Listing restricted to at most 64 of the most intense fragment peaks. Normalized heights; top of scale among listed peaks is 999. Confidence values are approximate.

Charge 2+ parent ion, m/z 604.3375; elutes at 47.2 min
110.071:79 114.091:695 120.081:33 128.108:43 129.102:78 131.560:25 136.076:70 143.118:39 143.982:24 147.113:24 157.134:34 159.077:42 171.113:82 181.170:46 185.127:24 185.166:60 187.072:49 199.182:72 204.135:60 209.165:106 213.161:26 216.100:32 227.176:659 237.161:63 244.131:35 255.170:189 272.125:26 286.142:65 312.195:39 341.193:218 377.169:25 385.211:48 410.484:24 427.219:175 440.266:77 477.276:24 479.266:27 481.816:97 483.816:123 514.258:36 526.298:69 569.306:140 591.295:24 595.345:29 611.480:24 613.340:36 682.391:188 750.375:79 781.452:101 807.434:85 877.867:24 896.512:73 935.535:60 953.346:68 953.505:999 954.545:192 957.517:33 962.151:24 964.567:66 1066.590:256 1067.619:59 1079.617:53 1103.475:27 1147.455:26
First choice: [Acetyl]-VLGDVIEVHGK (prob. 99%)
Mods: acetylation on the N-terminus; Formula: C54H90N14O17; Calculated mass: 1206.6608 Da; Source protein: Alpha-crystallin B chain (CRYAB, P02511); Protein positions: 93-103; Organism: Homo sapiens; Measured neutral mass: 1206.660 Da; Stretches of unproven order: none
Annotation:
* 953.505 = y9
* 114.091 = a1
* 227.176 = a2
* 1066.590 = y10
* 341.193 = y3
* 255.170 = b2
* 682.391 = y6
* 427.219 = b4
* 569.306 = y5
* 781.452 = y7
* 171.113 = internal LG
* 110.071 = imm. H
* 129.102 = y1-H2O
* 440.266 = y4
* 286.142 = internal LGD
* 237.161 = b2-H2O
* 185.166 = internal VI-CO
* 204.135 = y2
* 385.211 = internal LGDV
* 312.195 = b3
* 143.118 = internal LG-CO
* 272.125 = internal GDV
* 213.161 = internal VI
* 147.113 = y1

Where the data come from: The sample comes from Homo sapiens. Digestion enzyme: trypsin. These are HCD spectra.